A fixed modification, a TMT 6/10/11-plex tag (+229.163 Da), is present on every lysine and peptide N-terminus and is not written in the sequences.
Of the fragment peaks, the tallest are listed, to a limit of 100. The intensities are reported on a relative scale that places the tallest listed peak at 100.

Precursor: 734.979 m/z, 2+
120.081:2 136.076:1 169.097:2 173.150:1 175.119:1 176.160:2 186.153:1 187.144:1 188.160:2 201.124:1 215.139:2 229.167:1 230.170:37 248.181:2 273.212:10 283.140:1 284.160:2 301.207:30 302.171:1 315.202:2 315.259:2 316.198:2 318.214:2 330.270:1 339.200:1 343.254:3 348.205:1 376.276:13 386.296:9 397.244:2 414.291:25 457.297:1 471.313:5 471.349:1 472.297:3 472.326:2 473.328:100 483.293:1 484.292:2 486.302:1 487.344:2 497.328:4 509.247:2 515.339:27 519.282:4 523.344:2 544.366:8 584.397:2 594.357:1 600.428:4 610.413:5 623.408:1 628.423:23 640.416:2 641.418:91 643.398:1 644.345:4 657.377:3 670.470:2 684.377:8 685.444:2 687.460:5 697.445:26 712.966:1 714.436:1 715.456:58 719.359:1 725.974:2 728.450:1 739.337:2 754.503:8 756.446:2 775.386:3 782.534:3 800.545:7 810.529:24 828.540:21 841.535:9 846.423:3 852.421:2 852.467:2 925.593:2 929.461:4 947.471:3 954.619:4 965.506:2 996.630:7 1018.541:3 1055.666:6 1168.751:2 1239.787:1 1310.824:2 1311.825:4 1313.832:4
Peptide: AITLSIPAPK [very high]
Modifications: only the fixed ones | Backbone bonds with an ion: 9 of 9 | Protein match: Ankyrin (Ank, Q24241) | Residues whose order the peaks leave open: none
Labelled peaks:
m/z 169.10: int PA
m/z 187.14: int IT-CO
m/z 201.12: int LS
m/z 215.14: int IT
m/z 230.17: tag ion
m/z 273.21: a1
m/z 284.16: int TLS-H2O
m/z 301.21: b1
m/z 302.17: int TLS
m/z 376.28: y1
m/z 386.30: a2
m/z 414.29: b2
m/z 473.33: y2
m/z 487.34: a3
m/z 497.33: b3-H2O
m/z 515.34: b3
m/z 544.37: y3
m/z 600.43: a4
m/z 610.41: b4-H2O
m/z 623.41: y4-H2O
m/z 628.42: b4
m/z 641.42: y4
m/z 687.46: a5
m/z 697.45: b5-H2O
m/z 715.46: b5
m/z 725.97: prec-H2O++
m/z 754.50: y5
m/z 800.55: a6
m/z 810.53: b6-H2O
m/z 828.54: b6
m/z 841.54: y6
m/z 925.59: b7
m/z 954.62: y7
m/z 996.63: b8
m/z 1055.67: y8
m/z 1168.75: y9

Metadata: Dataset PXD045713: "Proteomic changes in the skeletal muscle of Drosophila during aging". Organism(s): Drosophila melanogaster. The sample: run type: fraction series; strain: w1118; material: thorax (skeletal muscle), male; mixed conditions: age 1 week and 8 weeks; fraction: 12. Protease used: trypsin. The measurements used Orbitrap Fusion as the mass spectrometer and HCD for fragmentation.